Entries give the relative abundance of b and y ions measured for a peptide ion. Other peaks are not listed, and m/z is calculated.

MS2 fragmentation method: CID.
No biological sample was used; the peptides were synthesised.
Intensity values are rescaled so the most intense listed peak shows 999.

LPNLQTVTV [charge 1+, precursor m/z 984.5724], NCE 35
318.202[2] "y(3)"
325.187[232] "b(3)"
419.250[7] "y(4)"
438.271[118] "b(4)"
547.309[50] "y(5)"
566.330[415] "b(5)"
660.393[42] "y(6)"
667.377[257] "b(6)"
766.446[999] "b(7)"
774.436[10] "y(7)"
867.493[288] "b(8)"
871.488[52] "y(8)"

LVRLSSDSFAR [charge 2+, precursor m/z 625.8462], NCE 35
175.119[3] "y(1)"
213.160[24] "b(2)"
246.156[16] "y(2)"
285.192[10] "b(5)(2+)"
298.145[4] "y(5)(2+)"
341.661[17] "y(6)(2+)"
369.261[73] "b(3)"
385.177[5] "y(7)(2+)"
386.222[5] "b(7)(2+)"
393.224[18] "y(3)"
429.738[11] "b(8)(2+)"
480.257[991] "y(4)"
482.345[28] "b(4)"
503.272[22] "b(9)(2+)"
519.770[36] "y(9)(2+)"
538.790[16] "b(10)(2+)"
569.304[46] "y(10)(2+)"
569.377[46] "b(5)"
595.283[42] "y(5)"
656.409[17] "b(6)"
682.315[59] "y(6)"
769.348[157] "y(7)"
771.436[999] "b(7)"
858.468[67] "b(8)"
882.432[246] "y(8)"
1005.536[105] "b(9)"
1038.533[5] "y(9)"
1076.573[133] "b(10)"
1137.601[1] "y(10)"

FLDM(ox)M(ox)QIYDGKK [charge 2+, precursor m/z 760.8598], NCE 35
261.160[86] "b(2)"
275.208[21] "y(2)"
332.229[539] "y(3)"
362.205[3] "y(6)(2+)"
376.187[150] "b(3)"
447.256[322] "y(4)"
499.752[36] "y(8)(2+)"
523.222[89] "b(4)"
573.270[780] "y(9)(2+)"
610.320[769] "y(5)"
630.784[999] "y(10)(2+)"
670.258[109] "b(5)"
687.326[259] "y(11)(2+)"
687.807[259] "b(11)(2+)"
723.404[278] "y(6)"
798.316[146] "b(6)"
851.462[191] "y(7)"
911.400[290] "b(7)"
998.498[193] "y(8)"
1074.464[143] "b(8)"
1145.533[125] "y(9)"
1189.490[434] "b(9)"
1246.512[52] "b(10)"
1260.560[273] "y(10)"
1374.607[176] "b(11)"

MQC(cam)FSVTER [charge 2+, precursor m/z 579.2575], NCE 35
175.119[17] "y(1)"
252.642[1] "y(4)(2+)"
260.106[252] "b(2)"
296.158[1] "y(5)(2+)"
304.162[25] "y(2)"
405.209[166] "y(3)"
420.137[173] "b(3)"
449.708[54] "y(7)(2+)"
504.278[114] "y(4)"
513.737[107] "y(8)(2+)"
567.205[66] "b(4)"
591.310[239] "y(5)"
654.237[19] "b(5)"
738.378[316] "y(6)"
753.306[35] "b(6)"
854.354[9] "b(7)"
898.409[999] "y(7)"
983.396[16] "b(8)"
1026.467[38] "y(8)"

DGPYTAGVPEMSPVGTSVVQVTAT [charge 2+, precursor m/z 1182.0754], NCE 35
391.219[11] "y(4)"
433.172[18] "b(4)"
519.277[31] "y(5)"
534.219[20] "b(5)"
605.257[55] "b(6)"
618.346[23] "y(6)"
662.278[29] "b(7)"
717.414[9] "y(7)"
761.346[841] "b(8)"
804.446[13] "y(8)"
858.399[7] "b(9)"
905.494[7] "y(9)"
962.515[70] "y(10)"
987.442[72] "b(10)"
1061.584[8] "y(11)"
1118.482[217] "b(11)"
1158.636[134] "y(12)"
1205.514[129] "b(12)"
1245.668[180] "y(13)"
1302.567[7] "b(13)"
1376.709[34] "y(14)"
1401.635[124] "b(14)"
1458.657[12] "b(15)"
1505.752[4] "y(15)"
1559.705[42] "b(16)"
1602.804[999] "y(16)"
1646.737[15] "b(17)"
1701.873[12] "y(17)"
1745.805[68] "b(18)"
1758.894[64] "y(18)"
1829.931[32] "y(19)"
1844.874[84] "b(19)"
1930.979[26] "y(20)"
1972.932[27] "b(20)"

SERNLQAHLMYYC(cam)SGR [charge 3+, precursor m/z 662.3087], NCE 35
187.095[3] "b(3)(2+)"
217.082[18] "b(2)"
232.140[13] "y(2)"
240.105[7] "y(4)(2+)"
244.117[8] "b(4)(2+)"
319.172[25] "y(3)"
373.183[17] "b(3)"
400.206[35] "b(7)(2+)"
403.169[24] "y(6)(2+)"
468.689[698] "y(7)(2+)"
468.736[698] "b(8)(2+)"
479.203[85] "y(4)"
487.226[54] "b(4)"
525.231[999] "y(8)(2+)"
525.278[999] "b(9)(2+)"
590.798[427] "b(10)(2+)"
593.760[105] "y(9)(2+)"
600.310[59] "b(5)"
629.279[137] "y(10)(2+)"
642.266[261] "y(5)"
672.330[98] "b(11)(2+)"
693.308[14] "y(11)(2+)"
728.369[131] "b(6)"
749.850[21] "y(12)(2+)"
753.862[59] "b(12)(2+)"
799.406[309] "b(7)"
805.330[468] "y(6)"
833.877[39] "b(13)(2+)"
877.393[47] "b(14)(2+)"
884.922[22] "y(14)(2+)"
905.904[48] "b(15)(2+)"
936.370[806] "y(7)"
936.465[806] "b(8)"
949.443[7] "y(15)(2+)"
1049.454[306] "y(8)"
1049.549[306] "b(9)"
1180.589[4] "b(10)"
1186.513[24] "y(9)"
1257.550[11] "y(10)"

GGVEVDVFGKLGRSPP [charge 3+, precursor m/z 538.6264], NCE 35
213.123[59] "y(2)"
214.119[104] "b(3)"
257.143[8] "y(5)(2+)"
300.155[11] "y(3)"
343.161[101] "b(4)"
377.732[23] "y(7)(2+)"
406.243[93] "y(8)(2+)"
442.230[145] "b(5)"
456.257[67] "y(4)"
479.777[143] "y(9)(2+)"
494.759[136] "b(10)(2+)"
513.278[273] "y(5)"
529.311[340] "y(10)(2+)"
551.301[37] "b(11)(2+)"
557.257[60] "b(6)"
586.825[469] "y(11)(2+)"
626.362[85] "y(6)"
636.359[626] "y(12)(2+)"
656.325[131] "b(7)"
657.862[41] "b(13)(2+)"
700.880[999] "y(13)(2+)"
701.378[981] "b(14)(2+)"
750.414[287] "y(14)(2+)"
754.457[18] "y(7)"
778.925[24] "y(15)(2+)"
803.393[13] "b(8)"
811.478[5] "y(8)"
860.415[3] "b(9)"
958.547[3] "y(9)"
988.510[24] "b(10)"
1101.594[4] "b(11)"

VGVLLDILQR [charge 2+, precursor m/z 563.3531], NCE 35
175.119[54] "y(1)"
256.166[203] "b(3)"
303.178[273] "y(2)"
322.690[1] "y(5)(2+)"
369.250[204] "b(4)"
379.232[7] "y(6)(2+)"
416.262[285] "y(3)"
435.774[45] "y(7)(2+)"
482.334[361] "b(5)"
485.308[129] "y(8)(2+)"
513.819[20] "y(9)(2+)"
529.346[189] "y(4)"
597.361[112] "b(6)"
644.373[999] "y(5)"
710.445[162] "b(7)"
757.457[891] "y(6)"
823.529[211] "b(8)"
870.541[492] "y(7)"
951.587[132] "b(9)"
969.609[29] "y(8)"
1026.631[42] "y(9)"

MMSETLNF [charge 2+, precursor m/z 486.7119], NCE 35
166.086[370] "y(1)"
263.088[283] "b(2)"
280.129[614] "y(2)"
350.120[40] "b(3)"
393.213[168] "y(3)"
479.163[175] "b(4)"
494.261[79] "y(4)"
580.211[211] "b(5)"
623.304[55] "y(5)"
693.295[899] "b(6)"
710.336[82] "y(6)"
807.338[999] "b(7)"
841.376[28] "y(7)"

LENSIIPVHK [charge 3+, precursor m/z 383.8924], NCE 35
147.113[14] "y(1)"
240.650[227] "y(4)(2+)"
243.134[71] "b(2)"
284.172[16] "y(2)"
297.192[61] "y(5)(2+)"
353.734[5] "y(6)(2+)"
357.177[12] "b(3)"
383.240[1] "y(3)"
397.250[12] "y(7)(2+)"
444.209[57] "b(4)"
454.272[260] "y(8)(2+)"
480.293[999] "y(4)"
502.282[11] "b(9)(2+)"
518.793[73] "y(9)(2+)"
557.293[491] "b(5)"
593.377[106] "y(5)"
670.377[30] "b(6)"
706.461[10] "y(6)"
767.430[1] "b(7)"
793.493[2] "y(7)"
866.498[1] "b(8)"

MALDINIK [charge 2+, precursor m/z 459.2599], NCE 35
147.113[8] "y(1)"
203.085[360] "b(2)"
244.166[1] "y(4)(2+)"
260.197[9] "y(2)"
301.679[1] "y(5)(2+)"
316.169[111] "b(3)"
358.221[52] "y(6)(2+)"
374.240[39] "y(3)"
393.740[15] "y(7)(2+)"
431.196[142] "b(4)"
487.324[82] "y(4)"
544.280[14] "b(5)"
602.351[299] "y(5)"
658.323[12] "b(6)"
715.435[999] "y(6)"
771.407[18] "b(7)"
786.472[336] "y(7)"

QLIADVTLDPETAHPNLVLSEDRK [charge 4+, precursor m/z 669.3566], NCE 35
212.110[1] "y(5)(3+)"
242.150[17] "b(2)"
274.145[1] "y(4)(2+)"
303.214[29] "y(2)"
317.661[5] "y(5)(2+)"
320.522[1] "y(8)(3+)"
355.234[24] "b(3)"
374.203[13] "y(6)(2+)"
426.271[8] "b(4)"
436.574[5] "y(11)(3+)"
460.253[3] "y(12)(3+)"
480.280[8] "y(8)(2+)"
493.935[27] "y(13)(3+)"
537.301[7] "y(9)(2+)"
541.298[12] "b(5)"
547.283[5] "y(4)"
569.300[999] "y(15)(3+)"
585.828[24] "y(10)(2+)"
607.643[310] "y(16)(3+)"
634.315[36] "y(5)"
640.366[21] "b(6)"
645.337[273] "y(17)(3+)"
654.357[59] "y(11)(2+)"
679.020[240] "y(18)(3+)"
689.875[31] "y(12)(2+)"
712.043[266] "y(19)(3+)"
740.399[62] "y(13)(2+)"
741.414[22] "b(7)"
747.400[30] "y(6)"
750.385[330] "y(20)(3+)"
752.886[6] "b(14)(2+)"
774.064[399] "y(21)(3+)"
801.412[3] "b(15)(2+)"
804.921[36] "y(14)(2+)"
811.759[339] "y(22)(3+)"
843.438[19] "b(23)(3+)"
846.468[8] "y(7)"
849.454[12] "y(23)(3+)"
853.447[724] "y(15)(2+)"
854.498[122] "b(8)"
858.434[4] "b(16)(2+)"
910.961[349] "y(16)(2+)"
959.552[5] "y(8)"
964.510[9] "b(18)(2+)"
967.503[84] "y(17)(2+)"
969.525[36] "b(9)"
1018.026[72] "y(18)(2+)"
1021.052[6] "b(19)(2+)"
1064.568[1] "b(20)(2+)"
1066.578[4] "b(10)"
1067.561[7] "y(19)(2+)"
1073.595[1] "y(9)"
1125.074[5] "y(20)(2+)"
1170.648[6] "y(10)"
1186.603[3] "b(22)(2+)"
1195.620[1] "b(11)"
1273.677[1] "y(23)(2+)"
1307.707[1] "y(11)"
1479.791[1] "y(13)"